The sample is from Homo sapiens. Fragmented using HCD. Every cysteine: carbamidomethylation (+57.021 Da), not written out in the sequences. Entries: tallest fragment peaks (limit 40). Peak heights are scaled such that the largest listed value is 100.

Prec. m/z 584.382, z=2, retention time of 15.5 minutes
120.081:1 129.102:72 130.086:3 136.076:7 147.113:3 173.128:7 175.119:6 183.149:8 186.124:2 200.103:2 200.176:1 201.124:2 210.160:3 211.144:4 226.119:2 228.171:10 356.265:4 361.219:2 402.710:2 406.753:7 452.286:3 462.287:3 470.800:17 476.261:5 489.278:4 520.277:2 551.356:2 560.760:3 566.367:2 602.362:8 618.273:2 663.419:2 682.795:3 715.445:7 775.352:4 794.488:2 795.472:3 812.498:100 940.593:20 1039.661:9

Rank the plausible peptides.
- KVKPLLQVSR: 0.99

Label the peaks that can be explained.
175.119 = y1 | 200.176 = a2 | 210.160 = b2-H2O | 211.144 = b2-NH3 | 228.171 = b2 | 356.265 = b3 | 361.219 = y3 | 406.753 = y7^2+ | 452.286 = internal-PLLQ | 462.287 = y8-NH3^2+ | 470.800 = y8^2+ | 489.278 = y4 | 551.356 = internal-PLLQV | 602.362 = y5 | 715.445 = y6 | 794.488 = y7-H2O | 795.472 = y7-NH3 | 812.498 = y7 | 940.593 = y8 | 1039.661 = y9

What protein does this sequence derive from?
Myosin-9 (MYH9, P35579), residues 833 to 842.

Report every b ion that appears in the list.
b2 and b3.

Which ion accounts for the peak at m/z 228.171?
m/z 228.171 is assigned as b2, that is, the first 2 residues (KV), charge 1+.